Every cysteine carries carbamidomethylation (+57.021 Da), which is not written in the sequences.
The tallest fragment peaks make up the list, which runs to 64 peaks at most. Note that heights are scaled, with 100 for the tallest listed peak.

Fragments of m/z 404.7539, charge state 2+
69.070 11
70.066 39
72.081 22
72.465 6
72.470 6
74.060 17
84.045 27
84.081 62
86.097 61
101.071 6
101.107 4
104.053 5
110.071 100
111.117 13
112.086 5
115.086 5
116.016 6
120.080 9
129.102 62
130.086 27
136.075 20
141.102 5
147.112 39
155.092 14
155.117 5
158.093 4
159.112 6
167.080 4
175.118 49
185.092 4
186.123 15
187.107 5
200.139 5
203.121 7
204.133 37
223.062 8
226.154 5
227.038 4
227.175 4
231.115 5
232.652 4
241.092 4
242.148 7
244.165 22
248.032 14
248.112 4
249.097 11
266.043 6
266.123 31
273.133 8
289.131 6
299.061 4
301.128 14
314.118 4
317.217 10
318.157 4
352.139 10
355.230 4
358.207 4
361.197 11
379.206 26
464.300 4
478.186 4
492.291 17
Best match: HQIIIGK - 99%
Mods: none
Formula: C37H65N11O9
Monoisotopic mass: 807.4967 Da
Precursor neutral mass: 807.493 Da
Residues whose order the peaks leave open: H1-Q2
Fragment matches:
ion	m/z
Q-NH3 immonium	84.045
K-NH3 immonium	84.081
L/I immonium	86.097
Q immonium	101.071
K immonium	101.107
H immonium	110.071
y1-H2O	129.102
y1-NH3	130.086
y1	147.112
y2-H2O	186.123
y2-NH3	187.107
y2	204.133
b2-H2O	248.112
b2-NH3	249.097
b2	266.123
y3	317.217
internal QII	355.230
b3-H2O	361.197
b3	379.206
b4	492.291

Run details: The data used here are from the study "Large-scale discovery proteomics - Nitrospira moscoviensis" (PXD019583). The sample comes from Nitrospira moscoviensis. Conditions of this sample: run type: fraction series; strain: M-1; genome: NZ_CP011801.1; material: cells; medium: NOB mineral salts medium with nitrite; setting: membrane bioreactor, steady state; extract: soluble protein fraction, high pH reversed-phase fractionated; fraction: high pH fraction 3. The sample was digested using trypsin. Source instrument: Q Exactive.